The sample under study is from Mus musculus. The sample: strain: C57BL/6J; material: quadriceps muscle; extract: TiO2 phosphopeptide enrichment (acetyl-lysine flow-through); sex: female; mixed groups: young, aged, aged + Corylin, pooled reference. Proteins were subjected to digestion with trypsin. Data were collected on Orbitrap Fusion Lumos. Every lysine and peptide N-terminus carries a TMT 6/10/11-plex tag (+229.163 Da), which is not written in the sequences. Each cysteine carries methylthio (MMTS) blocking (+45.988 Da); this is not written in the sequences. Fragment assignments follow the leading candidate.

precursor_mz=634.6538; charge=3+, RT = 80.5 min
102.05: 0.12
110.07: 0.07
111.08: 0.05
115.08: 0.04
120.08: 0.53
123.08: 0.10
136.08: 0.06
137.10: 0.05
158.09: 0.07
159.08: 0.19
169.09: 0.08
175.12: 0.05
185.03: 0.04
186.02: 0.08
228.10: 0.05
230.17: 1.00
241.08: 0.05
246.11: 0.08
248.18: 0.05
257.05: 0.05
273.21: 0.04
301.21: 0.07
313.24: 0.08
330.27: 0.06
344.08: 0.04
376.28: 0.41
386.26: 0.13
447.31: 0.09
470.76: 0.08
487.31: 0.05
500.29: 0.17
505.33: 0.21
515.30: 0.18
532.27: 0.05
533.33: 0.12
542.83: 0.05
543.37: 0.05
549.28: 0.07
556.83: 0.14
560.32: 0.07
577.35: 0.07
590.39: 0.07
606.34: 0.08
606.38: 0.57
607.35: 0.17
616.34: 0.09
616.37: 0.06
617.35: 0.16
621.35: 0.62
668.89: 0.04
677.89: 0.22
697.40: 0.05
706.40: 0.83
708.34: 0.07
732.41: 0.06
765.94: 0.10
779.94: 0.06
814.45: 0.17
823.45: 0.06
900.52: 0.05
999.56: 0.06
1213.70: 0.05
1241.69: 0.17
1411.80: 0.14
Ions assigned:
imm(E) 102.05
imm(F) 120.08
y2-H2O 159.08
intact tag 230.17
y3-H3PO4 246.11
y3 344.08
b6(2+) 500.29
b7(2+) 556.83
b8(2+) 621.35
b9-H2O(2+) 668.89
b9(2+) 677.89
b10-H2O(2+) 697.40
b10(2+) 706.40
b11(2+) 779.94
b12-H3PO4(2+) 814.45
b6 999.56
a8 1213.70
b8 1241.69
b10 1411.80
Putative IDs: {"LRLEEELELGFS(+79.97)AS": 0.70, "LRLEEELELGFSAS(+79.97)": 0.25}
These differ only in where the modification sits.
Source protein: Titin (Ttn, A2ASS6)
Precursor neutral mass: 1900.940 Da